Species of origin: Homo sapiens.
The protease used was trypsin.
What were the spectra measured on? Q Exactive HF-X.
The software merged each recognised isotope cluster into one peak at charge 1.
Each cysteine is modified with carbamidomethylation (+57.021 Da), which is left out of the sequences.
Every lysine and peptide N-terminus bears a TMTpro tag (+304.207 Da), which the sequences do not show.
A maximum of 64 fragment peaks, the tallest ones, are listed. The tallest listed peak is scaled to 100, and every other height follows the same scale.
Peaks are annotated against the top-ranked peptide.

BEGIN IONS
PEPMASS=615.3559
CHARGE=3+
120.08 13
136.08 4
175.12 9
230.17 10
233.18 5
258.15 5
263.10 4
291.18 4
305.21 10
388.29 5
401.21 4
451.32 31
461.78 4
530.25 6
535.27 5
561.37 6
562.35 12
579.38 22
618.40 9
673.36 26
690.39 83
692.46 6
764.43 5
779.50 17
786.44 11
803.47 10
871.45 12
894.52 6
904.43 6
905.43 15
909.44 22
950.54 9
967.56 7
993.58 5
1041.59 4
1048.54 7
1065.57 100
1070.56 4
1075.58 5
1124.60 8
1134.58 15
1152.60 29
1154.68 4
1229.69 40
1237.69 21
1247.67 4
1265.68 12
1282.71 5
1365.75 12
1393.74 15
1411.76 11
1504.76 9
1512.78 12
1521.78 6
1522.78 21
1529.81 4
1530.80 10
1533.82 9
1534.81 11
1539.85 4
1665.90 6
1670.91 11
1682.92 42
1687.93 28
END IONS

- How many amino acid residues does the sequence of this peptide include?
  10 residues in total.

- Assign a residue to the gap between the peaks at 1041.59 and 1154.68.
  The residue mass of leucine or isoleucine (L/I) is 113.08, which matches the gap of 113.09.

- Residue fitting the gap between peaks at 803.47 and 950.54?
  The two peaks differ by 147.07; this matches phenylalanine (F), residue mass 147.07.

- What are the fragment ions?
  {"451.32": "y1", "579.38": "y2", "692.46": "y3", "779.50": "y4", "894.52": "y5", "1041.59": "y6", "1154.68": "y7", "690.39": "b3", "803.47": "b4", "950.54": "b5", "1065.57": "b6", "1152.60": "b7", "1265.68": "b8", "1393.74": "b9", "561.37": "y2-H2O", "562.35": "y2-NH3", "1365.75": "y9-H2O", "673.36": "b3-NH3", "786.44": "b4-NH3", "1048.54": "b6-NH3", "1134.58": "b7-H2O", "1247.67": "b8-H2O", "1124.60": "a7", "1237.69": "a8", "263.10": "int(FD)", "120.08": "F immonium", "305.21": "cleaved tag"}

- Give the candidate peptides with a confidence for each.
  RNDIFDSLQK
Certainty: 99%

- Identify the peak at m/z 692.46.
  m/z 692.46, ion y3, the last 3 residues (LQK), charge 1+.

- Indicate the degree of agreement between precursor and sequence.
  +0.5 ppm, based on a calculated m/z of 615.3556.

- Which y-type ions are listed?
  y1, y2, y3, y4, y5, y6 and y7.

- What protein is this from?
  Exopolyphosphatase PRUNE1 (PRUNE1, Q86TP1), residues 211 to 220.